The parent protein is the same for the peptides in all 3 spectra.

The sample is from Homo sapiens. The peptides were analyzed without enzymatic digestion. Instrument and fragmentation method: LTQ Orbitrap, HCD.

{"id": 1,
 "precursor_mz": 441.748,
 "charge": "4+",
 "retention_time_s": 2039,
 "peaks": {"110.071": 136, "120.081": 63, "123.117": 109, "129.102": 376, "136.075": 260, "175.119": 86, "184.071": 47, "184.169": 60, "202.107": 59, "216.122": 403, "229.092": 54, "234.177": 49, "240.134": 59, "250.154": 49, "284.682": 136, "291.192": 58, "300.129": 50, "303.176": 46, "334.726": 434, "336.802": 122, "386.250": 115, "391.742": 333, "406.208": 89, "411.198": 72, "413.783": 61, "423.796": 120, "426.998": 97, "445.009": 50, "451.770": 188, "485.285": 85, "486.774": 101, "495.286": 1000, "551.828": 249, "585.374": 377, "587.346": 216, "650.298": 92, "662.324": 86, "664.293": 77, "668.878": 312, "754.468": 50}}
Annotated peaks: y1 (175.12), y3 (303.18), y7++ (386.25), y8++ (451.77), y9++ (495.29), y10++ (551.83), y11++ (587.35), y12++ (668.88), b2 (229.09), b3 (300.13), b6 (662.32), y7-NH3 (754.47), y9-NH3++ (486.77), b4-NH3 (411.20), imm(Y) (136.08)
Likeliest peptide: NNAKYAISMARKIGAR, probability 99%

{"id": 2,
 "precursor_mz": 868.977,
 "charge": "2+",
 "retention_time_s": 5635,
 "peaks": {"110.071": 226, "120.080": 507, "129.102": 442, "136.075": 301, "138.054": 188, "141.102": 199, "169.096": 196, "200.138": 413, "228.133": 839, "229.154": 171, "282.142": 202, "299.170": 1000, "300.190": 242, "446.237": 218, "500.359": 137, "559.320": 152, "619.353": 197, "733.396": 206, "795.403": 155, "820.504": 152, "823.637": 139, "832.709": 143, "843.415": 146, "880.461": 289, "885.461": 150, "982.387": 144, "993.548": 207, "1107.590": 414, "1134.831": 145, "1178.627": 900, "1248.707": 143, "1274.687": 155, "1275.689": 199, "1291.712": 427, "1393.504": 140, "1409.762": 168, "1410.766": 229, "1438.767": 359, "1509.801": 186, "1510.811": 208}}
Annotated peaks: y3 (300.19), y5 (619.35), y6 (733.40), y7 (880.46), y8 (993.55), y9 (1107.59), y10 (1178.63), y11 (1291.71), y12 (1438.77), y13 (1509.80), b2 (228.13), b3 (299.17), b4 (446.24), b5 (559.32), b11 (1274.69), b3-NH3 (282.14), a2 (200.14), int PA-CO (141.10), int PA (169.10), imm(F) (120.08), imm(Y) (136.08), b11 iso1 (1275.69), y13 iso1 (1510.81)
Likeliest peptide: NLAFIANLFNRYPAL, probability 99%

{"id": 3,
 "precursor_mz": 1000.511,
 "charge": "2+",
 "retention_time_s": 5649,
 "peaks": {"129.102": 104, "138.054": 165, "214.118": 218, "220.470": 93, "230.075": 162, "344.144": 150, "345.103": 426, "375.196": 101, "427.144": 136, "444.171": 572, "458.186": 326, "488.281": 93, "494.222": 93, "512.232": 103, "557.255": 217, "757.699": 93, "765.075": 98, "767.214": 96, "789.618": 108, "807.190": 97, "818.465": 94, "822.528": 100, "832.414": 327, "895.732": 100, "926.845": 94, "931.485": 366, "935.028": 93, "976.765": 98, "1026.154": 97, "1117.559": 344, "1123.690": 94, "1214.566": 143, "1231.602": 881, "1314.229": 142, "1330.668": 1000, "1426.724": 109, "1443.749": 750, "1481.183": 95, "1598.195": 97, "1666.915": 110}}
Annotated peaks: y3 (375.20), y4 (488.28), y7 (832.41), y8 (931.49), y9 (1117.56), y10 (1231.60), y11 (1330.67), y12 (1443.75), b2 (214.12), b4 (444.17), b5 (557.26), y10-NH3 (1214.57), y12-NH3 (1426.72), b4-NH3 (427.14), int ND (230.08), int DDI (344.14), int NDD (345.10), int NDDI (458.19)
Likeliest peptide: VNDDIIVNWVNETLREA, probability 99%

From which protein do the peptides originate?
Plastin-2 (LCP1, P13796).

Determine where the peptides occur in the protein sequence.
NLAFIANLFNRYPAL (363-377), VNDDIIVNWVNETLREA (516-532), NNAKYAISMARKIGAR (581-596).

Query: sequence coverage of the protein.
The peptides cover 48 of the 627 residues, i.e. 8%.